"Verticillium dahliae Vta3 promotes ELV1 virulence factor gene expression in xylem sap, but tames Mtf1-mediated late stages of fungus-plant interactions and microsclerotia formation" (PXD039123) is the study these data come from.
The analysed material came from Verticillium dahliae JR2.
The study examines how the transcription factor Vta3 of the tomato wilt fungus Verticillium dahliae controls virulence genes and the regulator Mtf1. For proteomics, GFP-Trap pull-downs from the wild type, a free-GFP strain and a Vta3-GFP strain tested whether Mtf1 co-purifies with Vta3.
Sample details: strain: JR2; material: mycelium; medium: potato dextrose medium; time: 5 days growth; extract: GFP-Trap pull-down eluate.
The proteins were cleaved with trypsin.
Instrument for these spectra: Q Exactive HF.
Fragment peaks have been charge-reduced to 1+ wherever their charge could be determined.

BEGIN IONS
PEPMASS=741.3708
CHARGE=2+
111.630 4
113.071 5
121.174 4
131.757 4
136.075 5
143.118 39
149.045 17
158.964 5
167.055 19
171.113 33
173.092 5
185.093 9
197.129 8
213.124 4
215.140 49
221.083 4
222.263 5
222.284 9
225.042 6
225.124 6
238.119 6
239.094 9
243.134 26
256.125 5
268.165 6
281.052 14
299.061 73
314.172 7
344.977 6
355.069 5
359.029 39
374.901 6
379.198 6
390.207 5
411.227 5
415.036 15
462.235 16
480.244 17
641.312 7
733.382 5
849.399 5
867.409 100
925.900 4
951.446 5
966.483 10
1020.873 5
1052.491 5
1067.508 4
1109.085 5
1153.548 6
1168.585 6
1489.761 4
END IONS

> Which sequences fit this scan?
#1 ELATTVPETETYK	99%

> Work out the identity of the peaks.
mz,ion
867.409,y7
215.140,a2
243.134,b2
966.483,y8
641.312,y5
314.172,b3
1168.585,y10
225.124,b2-18
136.075,immonium Y
849.399,y7-18
411.227,y3
1067.508,y9

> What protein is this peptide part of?
Meiotic expression up-regulated protein 6 PH domain-containing protein (VDGE_06856, A0A444S836), residues 210 to 222; number of other genes with the same peptide: 1.